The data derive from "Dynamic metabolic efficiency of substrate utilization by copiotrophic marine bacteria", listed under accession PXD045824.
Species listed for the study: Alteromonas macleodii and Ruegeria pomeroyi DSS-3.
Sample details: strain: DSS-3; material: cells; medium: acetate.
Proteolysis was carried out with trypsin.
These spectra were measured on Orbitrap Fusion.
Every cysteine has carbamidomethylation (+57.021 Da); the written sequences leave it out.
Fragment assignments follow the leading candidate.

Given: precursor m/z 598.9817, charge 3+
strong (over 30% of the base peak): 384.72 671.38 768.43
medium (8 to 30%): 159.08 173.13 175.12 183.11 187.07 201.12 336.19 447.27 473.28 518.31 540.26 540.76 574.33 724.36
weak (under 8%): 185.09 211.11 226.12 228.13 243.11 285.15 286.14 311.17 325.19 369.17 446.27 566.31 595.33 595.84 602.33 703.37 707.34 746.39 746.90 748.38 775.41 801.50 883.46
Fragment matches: y1+ = 175.12 | y4+ = 446.27 | y5+ = 574.33 | y6+ = 671.38 | y6++ = 336.19 | y7+ = 768.43 | y7++ = 384.72 | y8+ = 883.46 | b2+ = 228.13 | b3+ = 285.15 | y15-H2O++ = 746.90 | b2-NH3+ = 211.11 | b8-H2O+ = 724.36 | AD-CO internal = 159.08 | VT-CO internal = 173.13 | VT-H2O internal = 183.11 | AD internal = 187.07 | VT internal = 201.12 | PQ internal = 226.12 | NGA internal = 243.11 | ADV internal = 286.14 | PQV internal = 325.19
Best candidate: LNGAADVTVADPPQVTAR
Match confidence: probable, 90%
PTMs: none; Share of listed intensity explained: 73%; Bond coverage: 8 of 17; Source protein: AsmA family protein (SPO0945, Q5LUV7); Position in protein: 304-321; Neutral mass: 1793.923 Da